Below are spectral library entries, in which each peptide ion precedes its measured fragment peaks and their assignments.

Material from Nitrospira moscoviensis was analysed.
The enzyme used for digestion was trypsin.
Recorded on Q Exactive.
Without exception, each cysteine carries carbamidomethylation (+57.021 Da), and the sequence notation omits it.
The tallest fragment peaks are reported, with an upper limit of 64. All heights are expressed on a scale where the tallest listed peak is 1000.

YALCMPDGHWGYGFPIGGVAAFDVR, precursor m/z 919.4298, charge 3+
<pre>
(199.106; 70)
(199.179; 85)
(207.112; 297) [a2]
(211.144; 140) [internal PI]
(212.102; 57)
(213.159; 88)
(215.138; 58)
(226.117; 66)
(227.101; 89)
(227.174; 116)
(235.106; 455) [b2]
(243.133; 58)
(254.149; 83)
(259.091; 64)
(268.165; 63) [internal PIG]
(273.120; 68)
(274.122; 134) [internal LC]
(274.186; 1000) [y2]
(284.123; 77)
(314.698; 107)
(325.185; 90) [internal PIGG]
(345.157; 71) [internal ALC]
(348.190; 78) [b3]
(379.171; 69)
(386.205; 79)
(407.166; 85) [internal PDGH]
(427.160; 69)
(486.302; 67)
(549.261; 68)
(593.244; 90) [internal PDGHW]
(599.387; 72)
(607.317; 68) [y5]
(628.388; 93)
(641.341; 68)
(678.353; 237) [y6]
(692.289; 58)
(727.441; 66)
(813.322; 58)
(834.445; 139) [y8]
(835.438; 68)
(840.527; 83)
(845.441; 69)
(870.353; 102)
(891.464; 721) [y9]
(989.427; 84)
(1004.541; 186) [y10]
(1017.415; 135)
(1023.537; 64)
(1033.577; 236)
(1054.492; 76)
(1055.498; 103)
(1056.482; 86)
(1101.600; 589) [y11]
(1155.575; 75)
(1225.668; 56)
(1248.675; 68) [y12]
(1280.609; 62)
(1305.703; 115) [y13]
(1306.686; 83)
(1398.661; 152)
(1525.762; 127) [y15]
(1624.750; 106)
(1655.685; 75) [b14]
(1711.836; 74) [y16]
</pre>
Confidence: 0.99

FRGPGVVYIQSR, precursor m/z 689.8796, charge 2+
<pre>
(112.086; 271) [Imm-R-NH3]
(115.086; 140)
(120.081; 451) [Imm-F]
(127.086; 130) [internal GP-CO]
(136.076; 219) [Imm-Y]
(140.240; 125)
(153.582; 126)
(155.081; 117) [internal GP]
(158.092; 207) [y1-NH3]
(162.531; 131)
(175.118; 608) [y1]
(242.150; 133) [internal IQ]
(245.127; 313) [y2-NH3]
(262.152; 133) [y2]
(264.196; 155)
(287.148; 1000) [b2-NH3]
(301.019; 219)
(304.177; 463) [b2]
(361.195; 143) [b3]
(390.206; 152) [y3]
(616.350; 151) [y11++]
(666.356; 245) [y5]
(672.357; 288)
(672.865; 356)
(681.371; 332) [precursor-NH3++]
(713.404; 269) [b7]
(765.422; 386) [y6]
(848.471; 226) [a8]
(864.492; 188) [y7]
(872.763; 154)
(876.469; 292) [b8]
(1018.567; 188) [y9]
(1019.563; 199) [y9 isotope]
(1075.578; 911) [y10]
(1117.618; 212) [b10]
</pre>
Confidence: 0.99

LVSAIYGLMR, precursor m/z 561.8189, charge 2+
<pre>
(84.045; 87)
(84.081; 76)
(86.097; 1000) [Imm-L/I]
(89.060; 30)
(101.071; 118)
(104.053; 86) [Imm-M]
(110.071; 146)
(112.087; 35) [Imm-R-NH3]
(120.080; 374)
(120.089; 23)
(129.102; 105)
(130.086; 38)
(136.075; 40) [Imm-Y]
(147.112; 51)
(157.108; 24) [y1-H2O]
(158.092; 45) [y1-NH3]
(159.076; 33) [internal SA]
(159.091; 30)
(169.096; 21)
(173.128; 180)
(175.118; 201) [y1]
(183.148; 67)
(185.164; 592) [a2]
(191.117; 64)
(201.123; 46)
(211.142; 28)
(213.159; 167) [b2]
(219.112; 30)
(221.127; 72)
(226.154; 21)
(227.102; 33)
(228.133; 78)
(240.133; 24) [internal VSA-H2O]
(258.144; 24) [internal VSA]
(272.159; 32) [internal SAI]
(282.180; 55) [b3-H2O]
(288.201; 80)
(289.131; 43) [y2-NH3]
(300.188; 28) [b3]
(334.174; 40) [internal IYG]
(353.218; 51) [b4-H2O]
(434.271; 21)
(452.294; 25)
(470.315; 28)
(476.262; 75) [y4]
(497.270; 33)
(514.297; 96)
(555.395; 56)
(583.393; 118)
(585.331; 50)
(639.323; 177) [y5]
(654.458; 40)
(682.453; 65)
(716.370; 96)
(732.869; 24)
(752.411; 86) [y6]
(810.512; 21)
(815.427; 23)
(823.438; 66) [y7]
(867.531; 65)
(872.453; 41)
(910.478; 421) [y8]
(1009.541; 22) [y9]
(1010.543; 22) [y9 isotope]
</pre>
Confidence: 0.99